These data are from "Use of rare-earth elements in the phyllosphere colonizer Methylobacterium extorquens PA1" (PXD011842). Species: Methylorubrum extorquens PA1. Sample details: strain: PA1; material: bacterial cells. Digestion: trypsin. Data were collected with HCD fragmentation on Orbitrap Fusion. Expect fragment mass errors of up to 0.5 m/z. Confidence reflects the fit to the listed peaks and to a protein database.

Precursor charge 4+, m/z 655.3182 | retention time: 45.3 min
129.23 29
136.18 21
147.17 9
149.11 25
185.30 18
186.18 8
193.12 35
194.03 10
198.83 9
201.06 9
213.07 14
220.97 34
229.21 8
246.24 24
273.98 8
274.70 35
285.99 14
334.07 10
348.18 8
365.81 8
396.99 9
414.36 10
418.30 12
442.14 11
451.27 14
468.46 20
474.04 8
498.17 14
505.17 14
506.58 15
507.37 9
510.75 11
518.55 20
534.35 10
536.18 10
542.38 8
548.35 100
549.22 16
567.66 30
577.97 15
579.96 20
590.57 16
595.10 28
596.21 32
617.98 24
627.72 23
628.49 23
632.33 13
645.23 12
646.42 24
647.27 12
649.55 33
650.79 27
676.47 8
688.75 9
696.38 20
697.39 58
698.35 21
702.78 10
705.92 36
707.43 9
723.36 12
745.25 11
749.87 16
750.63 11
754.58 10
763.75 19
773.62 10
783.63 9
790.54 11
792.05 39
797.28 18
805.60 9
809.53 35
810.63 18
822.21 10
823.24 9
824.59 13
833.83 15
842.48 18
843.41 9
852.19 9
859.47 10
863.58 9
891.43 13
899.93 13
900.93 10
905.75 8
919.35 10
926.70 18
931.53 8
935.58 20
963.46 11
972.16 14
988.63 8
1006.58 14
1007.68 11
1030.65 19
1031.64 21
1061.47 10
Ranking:
1. LVEHGVNADTGDLYKSENQPFER: high, 99%
PTMs: none | Molecular formula: C113H172N32O40 | Error: +1.1 ppm | Share of listed intensity explained: 29% | Observed mass: 2617.244 Da
Peak assignments: 548.35 y4; 792.05 y13++; 705.92 y11++; 274.70 y4++; 649.55 y10++; 567.66 b16+++ or y9++; 136.18 Imm-Y; 935.58 y16++ or b9; 468.46 b9++; 842.48 y14++; 549.22 y4 13C; 972.16 b18++; 213.07 b2; 451.27 y3; 1006.58 y8; 899.93 y15++; 790.54 y6; 536.18 b5; 919.35 y7; 988.63 y8-H2O; 676.47 y5; 905.75 b17-H2O++